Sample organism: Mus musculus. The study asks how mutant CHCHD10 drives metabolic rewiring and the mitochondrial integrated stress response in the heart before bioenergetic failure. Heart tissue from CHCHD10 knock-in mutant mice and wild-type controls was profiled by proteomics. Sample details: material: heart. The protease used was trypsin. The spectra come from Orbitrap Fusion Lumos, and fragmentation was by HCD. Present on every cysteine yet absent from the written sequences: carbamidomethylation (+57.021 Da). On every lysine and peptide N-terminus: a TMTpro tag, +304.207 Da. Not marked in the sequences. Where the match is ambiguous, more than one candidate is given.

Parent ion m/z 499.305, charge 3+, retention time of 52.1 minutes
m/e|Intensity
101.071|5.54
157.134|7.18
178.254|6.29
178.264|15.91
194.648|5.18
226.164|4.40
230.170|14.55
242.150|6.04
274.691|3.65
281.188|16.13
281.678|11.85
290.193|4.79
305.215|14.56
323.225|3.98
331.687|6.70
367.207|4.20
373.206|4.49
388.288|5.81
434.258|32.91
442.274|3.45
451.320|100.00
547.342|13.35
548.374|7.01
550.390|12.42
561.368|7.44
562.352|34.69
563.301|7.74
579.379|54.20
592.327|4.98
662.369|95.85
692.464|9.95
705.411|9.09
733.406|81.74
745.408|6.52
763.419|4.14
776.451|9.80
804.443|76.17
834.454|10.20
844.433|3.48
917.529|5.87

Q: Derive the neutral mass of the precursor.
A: Neutral mass = 3 × (m/z − 1.00728) = 1494.893 Da.

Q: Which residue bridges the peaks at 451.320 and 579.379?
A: Gap: 128.059 | Match: glutamine (Q) | Residue mass: 128.059

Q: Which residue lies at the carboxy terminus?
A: Lysine, i.e. K.

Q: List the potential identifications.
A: EIDAALQK
P(correct): 99%

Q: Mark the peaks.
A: 451.32 [y1]; 226.16 [y1 2+]; 579.38 [y2]; 290.19 [y2 2+]; 692.46 [y3]; 434.26 [b1]; 547.34 [b2]; 662.37 [b3]; 733.41 [b4]; 804.44 [b5]; 917.53 [b6]; 561.37 [y2-H2O]; 562.35 [y2-NH3]; 281.68 [y2-NH3 2+]; 705.41 [a4]; 776.45 [a5]; 242.15 [LQ internal]; 101.07 [Imm-Q]; 305.22 [whole tag]

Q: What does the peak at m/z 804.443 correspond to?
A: The m/z 804.443 peak is b5, meaning the first 5 residues (EIDAA), charge 1+.

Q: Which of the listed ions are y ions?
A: y1, y2 and y3.

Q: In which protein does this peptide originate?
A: Nexilin (Nexn, Q7TPW1), residues 477 to 484.

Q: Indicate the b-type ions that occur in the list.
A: b1, b2, b3, b4, b5 and b6.